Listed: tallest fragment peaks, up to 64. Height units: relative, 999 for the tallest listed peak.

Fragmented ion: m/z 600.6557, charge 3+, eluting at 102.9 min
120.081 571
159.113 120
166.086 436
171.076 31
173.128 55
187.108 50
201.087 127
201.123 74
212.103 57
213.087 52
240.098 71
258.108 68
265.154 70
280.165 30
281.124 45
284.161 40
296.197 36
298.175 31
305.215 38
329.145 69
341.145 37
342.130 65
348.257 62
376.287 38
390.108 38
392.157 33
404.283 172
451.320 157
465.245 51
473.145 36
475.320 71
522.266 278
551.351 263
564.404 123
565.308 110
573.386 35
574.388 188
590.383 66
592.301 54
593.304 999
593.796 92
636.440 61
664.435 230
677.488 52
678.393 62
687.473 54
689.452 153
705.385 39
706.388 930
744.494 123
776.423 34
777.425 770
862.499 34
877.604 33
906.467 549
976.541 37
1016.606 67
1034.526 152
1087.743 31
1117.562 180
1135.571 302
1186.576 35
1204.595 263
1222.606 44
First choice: [+304.2071]-C[+57.0215]GAIAEQTSILSVF
Match confidence: confident
Could also be: none
Modified residues: a TMTpro tag on the N-terminus and carbamidomethylation on C1; Monoisotopic mass: 1798.9460 Da; Precursor mass error: -0.4 ppm; Matched intensity: 69%; Bond coverage: 11 of 13; Taxon: Rattus norvegicus; Observed mass: 1798.945 Da; Cleavage: one end was not made by the enzyme
Ion assignments:
y1: 166.086
y2: 265.154
b1: 465.245
b2: 522.266
b3: 593.304
b4: 706.388
b5: 777.425
b6: 906.467
b7: 1034.526
b8: 1135.571
b9: 1222.606
b8-H2O: 1117.562
b9-H2O: 1204.595
a3: 565.308
a4: 678.393
int(SV-CO): 159.113
int(SI-CO): 173.128
int(SV): 187.108
int(AE): 201.087
int(SI): 201.123
int(EQ-H2O): 240.098
int(EQ): 258.108
int(AEQ): 329.145
imm F: 120.081
cleaved tag: 305.215

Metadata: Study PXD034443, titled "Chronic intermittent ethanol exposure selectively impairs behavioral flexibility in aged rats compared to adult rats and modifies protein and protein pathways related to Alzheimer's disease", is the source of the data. This one is from Rattus norvegicus. Sample details: material: hippocampus; time: aged (70 weeks old at start); tmt mix: ethanol gavage and water gavage rats; fraction: 4. Enzyme used for proteolysis: trypsin. Instrument for these spectra: Q Exactive HF.